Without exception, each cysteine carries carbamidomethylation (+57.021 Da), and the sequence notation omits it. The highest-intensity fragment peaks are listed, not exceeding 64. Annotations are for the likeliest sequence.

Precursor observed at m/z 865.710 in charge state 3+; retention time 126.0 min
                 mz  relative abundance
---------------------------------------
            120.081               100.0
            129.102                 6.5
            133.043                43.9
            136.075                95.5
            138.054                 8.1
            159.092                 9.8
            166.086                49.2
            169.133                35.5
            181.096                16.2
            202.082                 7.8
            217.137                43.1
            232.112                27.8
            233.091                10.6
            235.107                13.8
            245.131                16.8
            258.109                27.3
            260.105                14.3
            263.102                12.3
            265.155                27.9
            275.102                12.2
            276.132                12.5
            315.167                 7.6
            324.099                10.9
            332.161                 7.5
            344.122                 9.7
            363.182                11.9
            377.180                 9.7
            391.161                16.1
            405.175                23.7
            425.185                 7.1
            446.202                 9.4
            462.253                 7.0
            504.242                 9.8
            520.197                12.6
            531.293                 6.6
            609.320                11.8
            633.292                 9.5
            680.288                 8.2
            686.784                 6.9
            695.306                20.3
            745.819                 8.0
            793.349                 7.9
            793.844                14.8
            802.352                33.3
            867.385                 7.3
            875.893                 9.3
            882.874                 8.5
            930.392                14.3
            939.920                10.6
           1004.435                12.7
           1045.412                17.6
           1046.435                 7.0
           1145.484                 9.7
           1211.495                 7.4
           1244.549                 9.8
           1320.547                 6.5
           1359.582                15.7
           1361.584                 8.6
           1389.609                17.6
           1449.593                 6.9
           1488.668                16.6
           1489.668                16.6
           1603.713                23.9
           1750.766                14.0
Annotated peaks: 166.09 (y1), 265.16 (y2), 425.19 (y3), 1449.59 (y11), 245.13 (b2), 332.16 (b3), 446.20 (b4), 1389.61 (b12), 695.31 (b12^2+), 1488.67 (b13), 1603.71 (b14), 802.35 (b14^2+), 1750.77 (b15), 875.89 (b15^2+), 939.92 (b16^2+), 1004.44 (b17^2+), 686.78 (b12-NH3^2+), 793.35 (b14-H2O^2+), 793.84 (b14-NH3^2+), 867.39 (b15-NH3^2+), 217.14 (a2), 202.08 (int SN), 232.11 (int CV-CO), 235.11 (int DF-CO), 258.11 (int QE), 260.11 (int CV), 263.10 (int DF), 276.13 (int FQ), 315.17 (int SNL), 324.10 (int YC), 391.16 (int DFQ), 405.18 (int FQE), 120.08 (Imm-F), 133.04 (Imm-C(cam)), 136.08 (Imm-Y), 1489.67 (b13 13C)
Peptide: LMSNLDSNRDNEVDFQEYCVF (very strong, 99%)
Elemental formula: C110H163N29O40S2 | Backbone bonds with an ion: 13 of 20 | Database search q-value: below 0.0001 | From protein: Protein S100-A4 (S100A4, P26447) | Neutral mass: 2594.108 Da | Specificity: one end was not made by the enzyme | Order not shown by the fragments: L1-M2, L5-D10, N11-E12

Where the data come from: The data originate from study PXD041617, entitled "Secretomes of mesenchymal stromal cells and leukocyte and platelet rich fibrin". The sample was taken from Homo sapiens. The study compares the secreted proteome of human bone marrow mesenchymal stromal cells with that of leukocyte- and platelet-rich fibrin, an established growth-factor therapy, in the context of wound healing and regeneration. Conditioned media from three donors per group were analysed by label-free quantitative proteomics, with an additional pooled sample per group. Sample details: material: L-PRF conditioned medium; extract: conditioned medium, 3 kDa ultrafiltration. Proteolysis: trypsin. Which instrument and fragmentation? LTQ Orbitrap Elite and HCD.